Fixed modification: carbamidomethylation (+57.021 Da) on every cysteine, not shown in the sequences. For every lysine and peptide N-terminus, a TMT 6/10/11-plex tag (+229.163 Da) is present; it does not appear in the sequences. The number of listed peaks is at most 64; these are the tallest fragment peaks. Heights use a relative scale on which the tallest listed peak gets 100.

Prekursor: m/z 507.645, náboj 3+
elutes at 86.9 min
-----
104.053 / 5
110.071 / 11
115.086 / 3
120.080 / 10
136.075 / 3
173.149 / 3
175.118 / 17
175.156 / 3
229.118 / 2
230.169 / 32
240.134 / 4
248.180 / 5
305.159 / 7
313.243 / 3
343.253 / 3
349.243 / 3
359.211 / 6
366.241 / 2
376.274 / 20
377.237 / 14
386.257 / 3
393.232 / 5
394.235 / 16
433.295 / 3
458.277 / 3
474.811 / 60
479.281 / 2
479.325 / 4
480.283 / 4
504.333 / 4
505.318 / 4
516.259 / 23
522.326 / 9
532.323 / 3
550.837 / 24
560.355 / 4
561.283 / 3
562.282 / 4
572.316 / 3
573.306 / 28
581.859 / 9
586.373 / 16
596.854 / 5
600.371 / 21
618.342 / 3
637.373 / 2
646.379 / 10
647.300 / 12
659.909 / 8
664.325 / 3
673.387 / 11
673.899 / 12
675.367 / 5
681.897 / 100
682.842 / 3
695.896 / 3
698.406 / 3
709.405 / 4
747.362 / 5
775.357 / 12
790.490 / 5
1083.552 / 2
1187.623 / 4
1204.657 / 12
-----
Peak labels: y1+ = 175.118 | y6++ = 474.811 | y7++ = 532.323 | y8++ = 581.859 | b1+ = 359.211 | b2+ = 458.277 | b3+ = 573.306 | b5++ = 522.326 | b6++ = 550.837 | b7++ = 600.371 | b8++ = 673.899 | y2-NH3+ = 305.159 | int DIK = 586.373 | F immonium = 120.080 | tag ion = 230.169
Candidate peptides: {"EVDIKGVFR": "99%"}
Modified residues: only the fixed ones
Theoretical neutral mass: 1519.9128 Da
Matched intensity: 41%
Cleavages seen: 7 of 8
Order not fixed by the main ion series: I4-K5

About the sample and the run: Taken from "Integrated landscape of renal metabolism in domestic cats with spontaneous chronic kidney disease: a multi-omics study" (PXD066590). The sample under study is from Felis catus. Sample details: material: kidney cortex. Digestion of the proteins employed trypsin. Data were collected on Orbitrap Fusion Lumos.